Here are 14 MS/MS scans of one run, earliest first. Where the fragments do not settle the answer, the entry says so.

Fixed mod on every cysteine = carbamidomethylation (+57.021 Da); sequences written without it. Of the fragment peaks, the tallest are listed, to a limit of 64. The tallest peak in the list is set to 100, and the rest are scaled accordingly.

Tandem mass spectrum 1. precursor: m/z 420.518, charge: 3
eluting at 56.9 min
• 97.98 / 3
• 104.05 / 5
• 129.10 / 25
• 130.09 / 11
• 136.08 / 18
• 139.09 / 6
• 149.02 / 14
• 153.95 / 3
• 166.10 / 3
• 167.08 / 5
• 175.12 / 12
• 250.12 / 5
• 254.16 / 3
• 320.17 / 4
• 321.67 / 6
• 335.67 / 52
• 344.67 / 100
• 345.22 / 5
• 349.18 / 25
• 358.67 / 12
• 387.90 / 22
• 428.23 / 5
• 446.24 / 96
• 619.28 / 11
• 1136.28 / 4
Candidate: YRTES[Phospho]PPSSR 0.90
Calculated monoisotopic mass: 1258.5343 Da; Explained intensity: 40%
Annotated peaks:
136.08 → imm(Y)
175.12 → y1
320.17 → b2
349.18 → y3
358.67 → b6-H3PO4^2+
428.23 → y4-H2O
446.24 → y4
619.28 → b5-H3PO4

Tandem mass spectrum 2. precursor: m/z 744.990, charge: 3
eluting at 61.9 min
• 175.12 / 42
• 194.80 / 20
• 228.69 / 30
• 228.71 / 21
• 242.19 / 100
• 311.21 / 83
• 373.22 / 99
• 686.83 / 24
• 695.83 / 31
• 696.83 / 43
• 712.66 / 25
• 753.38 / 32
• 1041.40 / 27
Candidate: KLS[Phospho]PTEDVKNGNENSS[Phospho]PTR 0.75 or KLS[Phospho]PTEDVKNGNENS[Phospho]SPTR 0.10
The doubt is over which residue is modified.
Annotated peaks, taking the likeliest candidate:
175.12 → y1
242.19 → b2
311.21 → b3-H3PO4
373.22 → y3
753.38 → b7-H3PO4
1041.40 → y9

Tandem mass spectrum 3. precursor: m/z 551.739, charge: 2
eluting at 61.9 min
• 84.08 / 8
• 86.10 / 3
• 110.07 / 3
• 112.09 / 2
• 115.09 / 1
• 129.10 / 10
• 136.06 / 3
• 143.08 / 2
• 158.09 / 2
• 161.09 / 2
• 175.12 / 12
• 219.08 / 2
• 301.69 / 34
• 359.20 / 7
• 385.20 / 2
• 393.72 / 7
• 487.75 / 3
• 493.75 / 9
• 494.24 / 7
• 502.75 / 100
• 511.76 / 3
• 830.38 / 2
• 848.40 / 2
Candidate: no reliable match

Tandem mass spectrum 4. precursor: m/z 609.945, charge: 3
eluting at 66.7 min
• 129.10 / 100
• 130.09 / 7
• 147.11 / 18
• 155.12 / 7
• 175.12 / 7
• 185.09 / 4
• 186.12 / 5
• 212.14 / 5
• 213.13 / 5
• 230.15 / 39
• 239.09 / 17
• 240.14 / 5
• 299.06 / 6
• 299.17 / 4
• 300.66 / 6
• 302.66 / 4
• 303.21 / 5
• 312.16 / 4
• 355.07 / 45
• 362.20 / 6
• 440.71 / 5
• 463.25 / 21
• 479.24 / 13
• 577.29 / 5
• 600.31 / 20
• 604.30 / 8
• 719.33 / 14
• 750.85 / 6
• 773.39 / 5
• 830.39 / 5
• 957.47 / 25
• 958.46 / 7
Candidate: no confident match

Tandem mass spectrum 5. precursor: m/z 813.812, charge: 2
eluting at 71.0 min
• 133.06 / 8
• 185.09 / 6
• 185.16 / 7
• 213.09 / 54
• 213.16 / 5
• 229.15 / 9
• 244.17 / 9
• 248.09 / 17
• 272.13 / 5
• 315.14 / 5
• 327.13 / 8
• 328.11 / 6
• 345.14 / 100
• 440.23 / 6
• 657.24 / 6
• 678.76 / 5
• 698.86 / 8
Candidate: LANTQLDS[Phospho]DDEPDN 0.35 or LANT[Phospho]QLDSDDEPDN 0.20
The doubt is over which residue is modified.
Annotated peaks, taking the likeliest candidate:
133.06 → y1
185.09 → int. PD-CO
213.09 → int. PD
248.09 → y2
327.13 → y3-H2O
328.11 → y3-NH3
345.14 → y3

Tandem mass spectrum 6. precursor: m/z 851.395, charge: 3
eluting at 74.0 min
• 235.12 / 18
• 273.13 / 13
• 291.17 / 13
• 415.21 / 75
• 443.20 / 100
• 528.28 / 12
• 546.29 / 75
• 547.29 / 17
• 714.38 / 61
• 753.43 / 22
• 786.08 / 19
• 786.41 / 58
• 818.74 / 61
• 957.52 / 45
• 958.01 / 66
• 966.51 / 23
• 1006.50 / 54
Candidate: AAYHPQVNTARPVS[Phospho]VS[Phospho]PAPSAGSK 0.50 or AAYHPQVNT[Phospho]ARPVSVS[Phospho]PAPSAGSK 0.05
The doubt is over which residue is modified.
Annotated peaks, taking the likeliest candidate:
235.12 → int. HP
291.17 → y3
415.21 → a4
443.20 → b4
528.28 → y6-H2O
546.29 → y6
714.38 → y8
818.74 → parent-H3PO4^3+
1006.50 → y20-H3PO4^2+

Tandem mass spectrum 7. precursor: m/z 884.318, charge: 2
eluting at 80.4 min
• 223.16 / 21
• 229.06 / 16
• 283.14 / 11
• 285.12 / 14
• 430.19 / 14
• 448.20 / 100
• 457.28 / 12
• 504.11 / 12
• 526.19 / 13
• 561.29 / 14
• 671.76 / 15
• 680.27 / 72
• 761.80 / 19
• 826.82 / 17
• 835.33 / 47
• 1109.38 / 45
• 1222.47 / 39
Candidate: no peptide assigned

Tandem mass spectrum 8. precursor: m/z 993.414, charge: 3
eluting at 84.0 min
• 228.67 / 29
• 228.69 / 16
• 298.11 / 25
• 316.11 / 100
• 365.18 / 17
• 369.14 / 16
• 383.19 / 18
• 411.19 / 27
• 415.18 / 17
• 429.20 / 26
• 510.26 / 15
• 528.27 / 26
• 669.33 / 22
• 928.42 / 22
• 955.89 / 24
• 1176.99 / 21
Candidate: EGEIVLAGSNPS[Phospho]AEEGAEDDGSDEHVER 0.50 or EGEIVLAGS[Phospho]NPSAEEGAEDDGSDEHVER 0.05
The doubt is over which residue is modified.
Annotated peaks, taking the likeliest candidate:
298.11 → b3-H2O
316.11 → b3
411.19 → b4-H2O
429.20 → b4
510.26 → b5-H2O
528.27 → b5
669.33 → y5
928.42 → y8
955.89 → y18-H3PO4^2+
1176.99 → y23-H3PO4^2+

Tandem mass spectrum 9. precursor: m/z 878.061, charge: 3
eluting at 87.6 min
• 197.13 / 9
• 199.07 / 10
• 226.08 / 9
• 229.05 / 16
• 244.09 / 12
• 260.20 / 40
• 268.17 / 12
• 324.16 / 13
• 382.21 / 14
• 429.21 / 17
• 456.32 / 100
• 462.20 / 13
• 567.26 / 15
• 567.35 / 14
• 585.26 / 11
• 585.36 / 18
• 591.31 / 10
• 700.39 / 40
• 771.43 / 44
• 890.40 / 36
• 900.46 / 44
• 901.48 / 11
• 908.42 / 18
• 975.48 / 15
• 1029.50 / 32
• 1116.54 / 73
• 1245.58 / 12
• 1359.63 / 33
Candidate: VSNQSS[Phospho]PPEPAVNESEEADEPVLK 0.85 or VSNQS[Phospho]SPPEPAVNESEEADEPVLK 0.15
The doubt is over which residue is modified.
Calculated monoisotopic mass: 2631.1589 Da; Explained intensity: 84%
Annotated peaks, taking the likeliest candidate:
197.13 → int. PV
226.08 → int. NE-H2O
244.09 → int. NE
260.20 → y2
268.17 → int. PAV
324.16 → int. PPE
382.21 → int. PAVN
429.21 → b4
456.32 → y4
567.35 → y5-H2O
585.26 → b6-H3PO4
585.36 → y5
700.39 → y6
771.43 → y7
900.46 → y8
908.42 → b9-H3PO4
975.48 → y18^2+
1029.50 → y9
1116.54 → y10
1245.58 → y11
1359.63 → y12

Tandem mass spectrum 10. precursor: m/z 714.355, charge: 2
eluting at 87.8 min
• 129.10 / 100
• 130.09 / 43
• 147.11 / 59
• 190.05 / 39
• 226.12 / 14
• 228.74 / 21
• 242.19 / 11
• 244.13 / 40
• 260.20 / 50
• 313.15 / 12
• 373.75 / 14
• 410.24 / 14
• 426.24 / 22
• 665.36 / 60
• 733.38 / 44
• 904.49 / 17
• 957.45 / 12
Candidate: KDS[Phospho]ISTEDVILK 0.95
Calculated monoisotopic mass: 1426.6956 Da; Explained intensity: 77%
Annotated peaks:
129.10 → y1-H2O
130.09 → y1-NH3
147.11 → y1
226.12 → b2-H2O
242.19 → y2-H2O
244.13 → b2
260.20 → y2
313.15 → b3-H3PO4
426.24 → b4-H3PO4
665.36 → parent-H3PO4^2+
904.49 → y8
957.45 → b9-H3PO4

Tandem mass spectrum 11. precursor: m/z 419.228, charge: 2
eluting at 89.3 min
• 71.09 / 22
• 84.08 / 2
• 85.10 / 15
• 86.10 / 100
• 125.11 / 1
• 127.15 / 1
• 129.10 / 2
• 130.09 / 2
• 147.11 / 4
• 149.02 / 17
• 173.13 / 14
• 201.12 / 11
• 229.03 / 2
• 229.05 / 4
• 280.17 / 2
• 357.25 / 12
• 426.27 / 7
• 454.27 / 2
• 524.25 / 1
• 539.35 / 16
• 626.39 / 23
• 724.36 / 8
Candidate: LSIS[Phospho]PLK 0.95
Calculated monoisotopic mass: 836.4409 Da; Explained intensity: 76%
Annotated peaks:
84.08 → imm(K-NH3)
86.10 → imm(L/I)
129.10 → y1-H2O
130.09 → y1-NH3
147.11 → y1
173.13 → a2
201.12 → b2
357.25 → y3
426.27 → y4-H3PO4
524.25 → y4
539.35 → y5-H3PO4
626.39 → y6-H3PO4
724.36 → y6

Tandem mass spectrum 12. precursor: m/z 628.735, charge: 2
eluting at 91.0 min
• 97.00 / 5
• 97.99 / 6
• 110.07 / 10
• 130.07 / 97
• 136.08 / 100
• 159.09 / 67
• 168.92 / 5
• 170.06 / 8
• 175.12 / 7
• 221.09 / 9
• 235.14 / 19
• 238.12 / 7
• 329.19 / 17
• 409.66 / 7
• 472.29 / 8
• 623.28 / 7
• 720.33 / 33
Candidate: LS[Phospho]SS[Phospho]VTSMER 0.20 or LS[Phospho]S[Phospho]SVTSMER 0.15 or LSS[Phospho]S[Phospho]VTSMER 0.15
The doubt is over which residue is modified.
Annotated peaks, taking the likeliest candidate:
175.12 → y1
623.28 → y5

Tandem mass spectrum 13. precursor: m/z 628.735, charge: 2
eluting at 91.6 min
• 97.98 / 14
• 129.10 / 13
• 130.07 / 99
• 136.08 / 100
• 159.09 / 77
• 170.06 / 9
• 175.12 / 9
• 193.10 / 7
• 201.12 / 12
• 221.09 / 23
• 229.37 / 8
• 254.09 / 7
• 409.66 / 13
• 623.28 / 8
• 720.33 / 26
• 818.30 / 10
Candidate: LSS[Phospho]S[Phospho]VTSMER 0.55
Annotated peaks:
175.12 → y1
201.12 → b2
623.28 → y5

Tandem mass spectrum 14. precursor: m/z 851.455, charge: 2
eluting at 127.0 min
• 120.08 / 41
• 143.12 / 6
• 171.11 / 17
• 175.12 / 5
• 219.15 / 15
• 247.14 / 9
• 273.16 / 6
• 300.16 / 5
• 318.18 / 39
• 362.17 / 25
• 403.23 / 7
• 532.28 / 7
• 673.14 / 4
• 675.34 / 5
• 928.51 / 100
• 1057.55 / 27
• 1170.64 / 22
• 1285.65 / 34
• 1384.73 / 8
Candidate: none found

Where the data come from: Sample: Caenorhabditis elegans. The study asks how C. elegans encodes a learned salt concentration, and seeks neuronal targets of the kinase PKC-1. Neuron-specific proteins were biotinylated by pan-neuronal TurboID and enriched with streptavidin. Total and phosphopeptide profiles were then compared between pkc-1 loss-of-function mutants and worms expressing gain-of-function pkc-1 pan-neuronally, in triplicate. Experimental condition: material: whole animals, neuronal proteins labelled by TurboID; genotype: pan-neuronal pkc-1(A160E) gain of function; pan-neuronal TurboID; time: young adult; extract: streptavidin-enriched proteins, phosphopeptides. The protease used was trypsin. Spectra from Q Exactive HF, fragmentation method HCD.